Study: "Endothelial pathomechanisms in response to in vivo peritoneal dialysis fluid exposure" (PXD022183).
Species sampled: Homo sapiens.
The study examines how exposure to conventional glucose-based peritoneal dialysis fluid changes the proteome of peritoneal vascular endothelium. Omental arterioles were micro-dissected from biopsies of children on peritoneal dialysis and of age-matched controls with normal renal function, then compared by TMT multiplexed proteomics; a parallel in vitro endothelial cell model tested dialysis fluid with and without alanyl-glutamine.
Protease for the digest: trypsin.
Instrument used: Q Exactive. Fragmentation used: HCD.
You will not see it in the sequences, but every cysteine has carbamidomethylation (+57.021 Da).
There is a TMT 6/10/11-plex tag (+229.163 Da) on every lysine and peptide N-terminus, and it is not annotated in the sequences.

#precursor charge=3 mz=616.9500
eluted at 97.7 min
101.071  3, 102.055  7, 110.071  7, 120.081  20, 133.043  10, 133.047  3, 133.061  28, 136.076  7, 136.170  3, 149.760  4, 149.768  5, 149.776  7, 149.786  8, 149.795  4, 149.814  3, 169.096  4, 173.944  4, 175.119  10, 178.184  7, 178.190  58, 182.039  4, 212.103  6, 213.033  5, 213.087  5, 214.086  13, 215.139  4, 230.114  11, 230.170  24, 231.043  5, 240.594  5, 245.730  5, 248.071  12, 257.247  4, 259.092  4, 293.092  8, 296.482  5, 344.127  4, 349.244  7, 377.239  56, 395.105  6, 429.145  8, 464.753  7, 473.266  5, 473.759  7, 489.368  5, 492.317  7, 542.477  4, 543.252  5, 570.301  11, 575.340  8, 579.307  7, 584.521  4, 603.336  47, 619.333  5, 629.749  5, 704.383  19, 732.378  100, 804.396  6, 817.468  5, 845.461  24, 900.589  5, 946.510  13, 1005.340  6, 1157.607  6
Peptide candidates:
#1 FPEELTQTFM[Oxidation]SCN (firm, 99%)
Molecular formula: C77[13C]4H122N17[15N]O27S2 | Calculated monoisotopic mass: 1847.8273 Da | Precursor error: +0.5 ppm | Protein: Elongation factor 1-gamma (EEF1G, P26641) | Organism: Homo sapiens | Precursor neutral mass: 1847.828 Da | Peptide ends: one end was not made by the enzyme | Residues the ladder does not order: P2-E3, Q7-S11
Fragment assignments: 101.071: immonium Q | 102.055: immonium E | 120.081: immonium F | 133.043: immonium C(cam) | 133.061: y1 | 212.103: internal TQ-H2O | 215.139: internal LT | 230.114: internal TQ | 230.170: tag ion | 248.071: internal SC | 259.092: internal EE | 293.092: y2 | 349.244: a1 | 377.239: b1 | 395.105: internal M[Oxidation]SC | 575.340: a3 | 603.336: b3 | 704.383: a4 | 732.378: b4 | 817.468: a5 | 845.461: b5 | 946.510: b6 | 1157.607: b8-H2O